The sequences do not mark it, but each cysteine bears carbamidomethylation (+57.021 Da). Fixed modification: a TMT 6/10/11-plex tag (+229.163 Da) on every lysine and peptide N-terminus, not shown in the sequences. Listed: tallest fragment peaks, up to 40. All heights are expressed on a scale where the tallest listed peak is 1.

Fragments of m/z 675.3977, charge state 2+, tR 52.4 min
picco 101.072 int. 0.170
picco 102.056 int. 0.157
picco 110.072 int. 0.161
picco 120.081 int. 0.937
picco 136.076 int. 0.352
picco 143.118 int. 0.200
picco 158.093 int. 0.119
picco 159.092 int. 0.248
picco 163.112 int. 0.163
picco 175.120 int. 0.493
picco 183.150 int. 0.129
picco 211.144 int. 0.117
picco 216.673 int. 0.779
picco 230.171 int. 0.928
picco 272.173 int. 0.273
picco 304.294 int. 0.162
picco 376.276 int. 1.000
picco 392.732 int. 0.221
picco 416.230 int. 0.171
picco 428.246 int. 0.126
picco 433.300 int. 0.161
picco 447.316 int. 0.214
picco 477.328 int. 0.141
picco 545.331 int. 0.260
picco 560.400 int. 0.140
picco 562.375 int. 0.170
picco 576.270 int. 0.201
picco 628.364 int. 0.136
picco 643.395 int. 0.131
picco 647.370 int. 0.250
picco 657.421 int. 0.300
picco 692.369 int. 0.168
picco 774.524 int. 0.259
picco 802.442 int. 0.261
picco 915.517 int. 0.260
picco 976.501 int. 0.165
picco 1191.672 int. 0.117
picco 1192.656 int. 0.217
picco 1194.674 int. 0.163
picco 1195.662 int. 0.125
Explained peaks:
m/z 175.120: y1 +R
m/z 774.524: y6
m/z 576.270: b3 +ACD
m/z 802.442: b5 +LL
m/z 915.517: b6 +L
m/z 158.093: y1-17
m/z 120.081: immonium F
m/z 230.171: cleaved tag
Top candidate: ACDLLLFLR - 0.98
Chemical formula: C59[13C]4H105N14[15N]O15S
Bond coverage: 4 of 8
Source protein: Integrator complex assembly factor BRAT1 (Brat1, D3ZSM9)
Position in protein: 714-722
Taxon: Rattus norvegicus

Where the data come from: The sample is from Rattus norvegicus. Digested with trypsin. Mass spectrometer: Q Exactive HF. Fragmentation method: HCD.